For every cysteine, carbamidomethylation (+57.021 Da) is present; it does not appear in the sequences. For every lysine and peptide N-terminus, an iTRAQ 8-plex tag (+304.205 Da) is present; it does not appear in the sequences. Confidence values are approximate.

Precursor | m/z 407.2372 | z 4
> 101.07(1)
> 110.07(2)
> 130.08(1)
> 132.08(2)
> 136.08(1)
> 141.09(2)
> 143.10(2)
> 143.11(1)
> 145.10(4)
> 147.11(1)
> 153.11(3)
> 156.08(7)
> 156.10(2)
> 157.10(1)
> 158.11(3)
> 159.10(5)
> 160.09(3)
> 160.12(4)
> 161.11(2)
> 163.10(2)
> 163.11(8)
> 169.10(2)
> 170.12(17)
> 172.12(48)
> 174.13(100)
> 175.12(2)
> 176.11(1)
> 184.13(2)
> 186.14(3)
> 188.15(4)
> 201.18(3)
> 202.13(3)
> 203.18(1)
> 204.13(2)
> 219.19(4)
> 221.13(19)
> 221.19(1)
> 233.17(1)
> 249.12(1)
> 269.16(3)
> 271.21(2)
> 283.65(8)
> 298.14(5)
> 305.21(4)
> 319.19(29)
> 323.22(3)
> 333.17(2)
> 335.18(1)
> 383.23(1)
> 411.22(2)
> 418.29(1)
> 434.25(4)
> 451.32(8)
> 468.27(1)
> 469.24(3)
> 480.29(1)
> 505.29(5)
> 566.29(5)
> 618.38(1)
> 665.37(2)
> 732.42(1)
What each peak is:
| m/z | ion |
|---|---|
| 451.32 | y1 +K |
| 434.25 | b1 +E |
| 505.29 | b2 +A |
| 618.38 | b3 +L |
| 732.42 | b5 +GG |
| 305.21 | whole tag |
Peptide call: EALGGADSGLK
Conf.: very likely, 90%
Alternative assignments: -
Chemical formula: C56[13C]14H120N18[15N]2O23; Monoisotopic mass: 1624.9246 Da; Error: -3.0 ppm; Backbone bonds with an ion: 5 of 10; Measured neutral mass: 1624.920 Da

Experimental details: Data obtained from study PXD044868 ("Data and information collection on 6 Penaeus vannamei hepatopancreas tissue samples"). The material is from Penaeus vannamei. Enzyme used for proteolysis: trypsin. Spectra were acquired on Q Exactive HF.